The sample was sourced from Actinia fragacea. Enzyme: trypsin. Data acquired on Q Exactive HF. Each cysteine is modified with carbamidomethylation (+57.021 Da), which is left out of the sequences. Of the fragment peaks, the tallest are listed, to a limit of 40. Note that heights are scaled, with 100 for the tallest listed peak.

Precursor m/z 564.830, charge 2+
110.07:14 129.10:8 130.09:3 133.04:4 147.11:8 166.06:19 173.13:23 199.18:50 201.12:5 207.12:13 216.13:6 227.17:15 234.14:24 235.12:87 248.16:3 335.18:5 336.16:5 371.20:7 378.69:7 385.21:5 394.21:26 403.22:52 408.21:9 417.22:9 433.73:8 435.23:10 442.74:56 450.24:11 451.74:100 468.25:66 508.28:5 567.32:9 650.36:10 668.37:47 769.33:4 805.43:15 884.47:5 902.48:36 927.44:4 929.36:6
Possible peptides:
- ILPHTVPHSK (prob. 0.99)
Elemental formula: C52H85N15O13
Monoisotopic mass: 1127.6451 Da
Share of listed intensity explained: 90%
Cleavages seen: 9 of 9
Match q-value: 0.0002
From protein: DELTA-actitoxin-Afr1c (A0A515MEN7)
Protein positions: 60-69
Residues whose order the peaks leave open: none
Matched peaks: 110.07 -> Imm-H; 129.10 -> y1-H2O; 130.09 -> y1-NH3; 147.11 -> y1; 173.13 -> int TV-CO; 199.18 -> a2; 201.12 -> int TV; 207.12 -> int PH-CO; 216.13 -> y2-H2O; 227.17 -> b2; 234.14 -> y2; 235.12 -> int PH; 336.16 -> int PHT; 371.20 -> y3; 394.21 -> y7-H2O 2+; 403.22 -> y7 2+; 435.23 -> int PHTV; 442.74 -> y8-H2O 2+; 450.24 -> y4-H2O; 451.74 -> y8 2+; 468.25 -> y4; 508.28 -> y9 2+; 567.32 -> y5; 650.36 -> y6-H2O; 668.37 -> y6; 805.43 -> y7; 884.47 -> y8-H2O; 902.48 -> y8